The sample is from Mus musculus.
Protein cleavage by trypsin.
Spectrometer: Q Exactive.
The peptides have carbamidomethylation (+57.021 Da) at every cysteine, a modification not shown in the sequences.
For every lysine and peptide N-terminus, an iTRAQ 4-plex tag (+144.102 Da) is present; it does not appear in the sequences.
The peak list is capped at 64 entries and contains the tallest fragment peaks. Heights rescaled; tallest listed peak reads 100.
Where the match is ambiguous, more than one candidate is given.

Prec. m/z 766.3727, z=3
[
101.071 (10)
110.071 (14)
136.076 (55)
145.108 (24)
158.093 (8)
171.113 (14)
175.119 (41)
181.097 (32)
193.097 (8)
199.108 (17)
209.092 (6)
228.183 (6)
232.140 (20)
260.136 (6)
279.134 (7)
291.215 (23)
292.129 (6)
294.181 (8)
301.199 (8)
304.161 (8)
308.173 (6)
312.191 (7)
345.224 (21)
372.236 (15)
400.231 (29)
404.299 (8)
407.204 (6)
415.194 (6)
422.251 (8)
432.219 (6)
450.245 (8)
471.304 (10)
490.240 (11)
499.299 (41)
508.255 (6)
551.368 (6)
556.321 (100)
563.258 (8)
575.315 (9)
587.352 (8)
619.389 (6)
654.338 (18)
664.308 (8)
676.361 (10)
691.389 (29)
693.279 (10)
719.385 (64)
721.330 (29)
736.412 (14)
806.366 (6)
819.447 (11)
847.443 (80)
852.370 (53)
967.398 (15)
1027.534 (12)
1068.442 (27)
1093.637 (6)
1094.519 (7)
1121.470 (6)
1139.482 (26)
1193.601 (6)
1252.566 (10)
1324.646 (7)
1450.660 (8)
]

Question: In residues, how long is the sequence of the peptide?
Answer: The peptide has 20 residues.

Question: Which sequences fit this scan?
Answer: PSAVGYQPTLATDMGTMQER - 98%

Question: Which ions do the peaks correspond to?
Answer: 101.071 (imm Q), 136.076 (imm Y), 145.108 (whole tag), 158.093 (y1-NH3), 171.113 (AV internal), 175.119 (y1), 181.097 (PT-H2O internal), 199.108 (PT internal), 292.129 (YQ internal), 294.181 (PTL-H2O internal), 301.199 (a2), 304.161 (y2), 312.191 (PTL internal), 372.236 (a3), 400.231 (b3), 415.194 (y3-NH3), 432.219 (y3), 471.304 (a4), 499.299 (b4), 556.321 (b5), 563.258 (y4), 664.308 (y5), 691.389 (a6), 719.385 (b6), 721.330 (y6), 819.447 (a7), 847.443 (b7), 852.370 (y7), 967.398 (y8), 1027.534 (b9-H2O), 1068.442 (y9), 1121.470 (y10-H2O), 1139.482 (y10), 1252.566 (y11), 1450.660 (y13)

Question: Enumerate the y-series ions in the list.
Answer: y1, y2, y3, y4, y5, y6, y7, y8, y9, y10, y11 and y13.

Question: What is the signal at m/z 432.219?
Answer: The peak at m/z 432.219 belongs to y3, i.e. the last 3 residues (QER), charge 1+.

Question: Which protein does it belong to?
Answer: ATP synthase F(1) complex catalytic subunit beta, mitochondrial (Atp5f1b, P56480), residues 326 to 345.

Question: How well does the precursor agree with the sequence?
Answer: m/z calculated: 766.3723. Resulting error: +0.6 ppm.